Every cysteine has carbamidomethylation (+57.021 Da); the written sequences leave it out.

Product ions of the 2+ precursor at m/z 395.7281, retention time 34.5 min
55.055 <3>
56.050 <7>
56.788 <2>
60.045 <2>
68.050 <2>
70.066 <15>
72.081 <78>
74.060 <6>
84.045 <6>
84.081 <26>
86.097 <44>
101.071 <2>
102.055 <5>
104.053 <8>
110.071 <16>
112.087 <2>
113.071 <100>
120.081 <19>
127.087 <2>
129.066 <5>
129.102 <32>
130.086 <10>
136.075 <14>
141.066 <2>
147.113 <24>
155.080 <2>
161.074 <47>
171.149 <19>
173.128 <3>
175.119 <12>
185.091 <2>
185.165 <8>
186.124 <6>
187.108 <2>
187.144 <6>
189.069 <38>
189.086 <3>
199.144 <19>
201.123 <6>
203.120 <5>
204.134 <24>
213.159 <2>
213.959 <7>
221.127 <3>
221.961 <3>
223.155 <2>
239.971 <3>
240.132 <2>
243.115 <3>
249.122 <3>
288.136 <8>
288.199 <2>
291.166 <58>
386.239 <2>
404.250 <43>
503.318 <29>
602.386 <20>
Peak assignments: [(147.11, "y1 +K"), (204.13, "y2 +G"), (291.17, "y3 +S"), (404.25, "y4 +I"), (503.32, "y5 +V"), (602.39, "y6 +V"), (189.07, "b2 +GM"), (288.14, "b3 +V"), (129.10, "y1-18"), (130.09, "y1-17"), (186.12, "y2-18"), (187.11, "y2-17"), (386.24, "y4-18"), (161.07, "a2"), (171.15, "VV-28 internal"), (173.13, "IS-28 internal"), (185.17, "VI-28 internal"), (199.14, "VV internal"), (201.12, "IS internal"), (213.16, "VI internal"), (60.05, "imm. S"), (72.08, "imm. V"), (84.08, "imm. K-17"), (86.10, "imm. L/I"), (104.05, "imm. M")]
Sequence: GMVVISGK (confidence 0.99)
Elemental formula: C34H63N9O10S
Precursor mass error: -0.3 ppm
Intensity explained: 68%
Residues whose order the peaks leave open: G1-M2

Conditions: The biological material was derived from Dreissena polymorpha. The protein sample was treated with trypsin for digestion. What were the spectra measured on? Q Exactive.